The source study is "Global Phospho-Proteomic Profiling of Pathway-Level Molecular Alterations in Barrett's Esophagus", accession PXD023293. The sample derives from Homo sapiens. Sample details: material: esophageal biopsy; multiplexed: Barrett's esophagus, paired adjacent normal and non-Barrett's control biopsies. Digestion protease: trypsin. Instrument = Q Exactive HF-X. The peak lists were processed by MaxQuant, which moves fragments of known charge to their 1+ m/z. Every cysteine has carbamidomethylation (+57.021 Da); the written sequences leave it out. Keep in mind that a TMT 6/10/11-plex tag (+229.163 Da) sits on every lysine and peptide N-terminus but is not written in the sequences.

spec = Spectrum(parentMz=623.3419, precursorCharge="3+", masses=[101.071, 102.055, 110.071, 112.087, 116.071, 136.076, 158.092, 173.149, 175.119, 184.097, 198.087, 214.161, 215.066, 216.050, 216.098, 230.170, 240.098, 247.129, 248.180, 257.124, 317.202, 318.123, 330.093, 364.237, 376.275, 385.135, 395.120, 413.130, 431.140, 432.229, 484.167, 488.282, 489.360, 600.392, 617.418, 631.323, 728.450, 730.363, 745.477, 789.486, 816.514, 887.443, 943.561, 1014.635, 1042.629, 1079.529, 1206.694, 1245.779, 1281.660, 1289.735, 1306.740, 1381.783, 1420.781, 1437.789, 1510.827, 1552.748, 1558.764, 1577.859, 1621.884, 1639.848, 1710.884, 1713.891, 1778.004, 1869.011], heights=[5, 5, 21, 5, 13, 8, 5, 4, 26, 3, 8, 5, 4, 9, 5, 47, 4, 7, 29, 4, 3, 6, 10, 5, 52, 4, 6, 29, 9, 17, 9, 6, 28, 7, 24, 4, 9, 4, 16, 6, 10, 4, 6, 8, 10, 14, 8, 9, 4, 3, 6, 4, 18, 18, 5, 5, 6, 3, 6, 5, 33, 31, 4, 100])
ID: SDKPGVYTNICR
Confidence: very high, 99%
Chemical formula: C75[13C]8H136N20[15N]2O24S
Theoretical neutral mass: 1867.0028 Da
Precursor mass error: +0.6 ppm
Share of listed intensity explained: 23%
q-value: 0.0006
Protein match: Kallikrein-8 (KLK8, O60259)
Neutral mass: 1867.004 Da
Ions assigned:
  112.087 imm(R-17)
  136.076 imm(Y)
  158.092 y1-17
  175.119 y1
  230.170 tag ion
  317.202 b1
  318.123 y2-17
  432.229 b2
  789.486 b3
  943.561 b5
  1014.635 a6
  1042.629 b6
  1079.529 y9
  1306.740 b8
  1420.781 b9